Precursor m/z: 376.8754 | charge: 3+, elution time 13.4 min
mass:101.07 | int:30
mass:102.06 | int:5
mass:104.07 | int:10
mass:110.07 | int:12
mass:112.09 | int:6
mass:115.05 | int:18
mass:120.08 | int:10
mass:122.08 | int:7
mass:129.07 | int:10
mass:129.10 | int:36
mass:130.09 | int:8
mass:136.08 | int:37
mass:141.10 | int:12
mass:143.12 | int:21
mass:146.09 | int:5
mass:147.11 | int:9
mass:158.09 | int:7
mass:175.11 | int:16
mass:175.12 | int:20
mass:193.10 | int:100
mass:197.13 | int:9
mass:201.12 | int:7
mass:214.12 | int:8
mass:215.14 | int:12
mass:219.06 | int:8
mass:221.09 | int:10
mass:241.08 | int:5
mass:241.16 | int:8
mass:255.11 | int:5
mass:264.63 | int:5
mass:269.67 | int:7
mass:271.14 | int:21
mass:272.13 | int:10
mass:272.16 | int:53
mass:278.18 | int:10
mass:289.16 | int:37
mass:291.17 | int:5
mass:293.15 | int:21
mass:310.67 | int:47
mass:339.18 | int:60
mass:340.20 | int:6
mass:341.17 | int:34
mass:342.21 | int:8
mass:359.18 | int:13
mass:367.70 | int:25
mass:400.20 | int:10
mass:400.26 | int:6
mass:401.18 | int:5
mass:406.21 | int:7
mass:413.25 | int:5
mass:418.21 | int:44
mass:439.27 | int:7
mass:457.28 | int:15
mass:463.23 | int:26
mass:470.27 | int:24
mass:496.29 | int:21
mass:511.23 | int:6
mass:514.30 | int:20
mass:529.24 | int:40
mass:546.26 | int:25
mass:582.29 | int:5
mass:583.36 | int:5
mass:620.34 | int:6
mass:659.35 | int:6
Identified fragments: 101.07 [Q immonium], 102.06 [E immonium], 112.09 [R-NH3 immonium], 158.09 [y1-NH3], 175.12 [y1], 264.63 [y4-H2O^2], 272.13 [y2-NH3], 289.16 [y2], 342.21 [b2], 400.20 [y3-H2O], 401.18 [y3-NH3], 418.21 [y3], 470.27 [b3], 529.24 [y4-NH3], 546.26 [y4], 583.36 [b4], 659.35 [y5]
Possible peptides:
1) VK(gg)QLQENR: 99%
Elemental formula: C46H81N17O16; Monoisotopic mass: 1127.6047 Da; Intensity explained: 26%; Backbone bonds with an ion: 6 of 7; Organism: Homo sapiens; Neutral mass: 1127.604 Da; Order not shown by the fragments: V1-K2

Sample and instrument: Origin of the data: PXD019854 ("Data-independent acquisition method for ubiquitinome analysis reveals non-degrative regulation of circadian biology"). Organism of origin: Homo sapiens. Experimental condition: strain: U2OS; material: cells; treatment: MG132 (proteasome inhibitor); dose: 10 µM; time: 4 h; medium: DMEM with 10% fetal bovine serum; extract: diGly (K-ε-GG) antibody enrichment; fraction: pool P1. Proteolysis was carried out with trypsin. The fragmentation method was HCD, and the measurements were made on Q Exactive.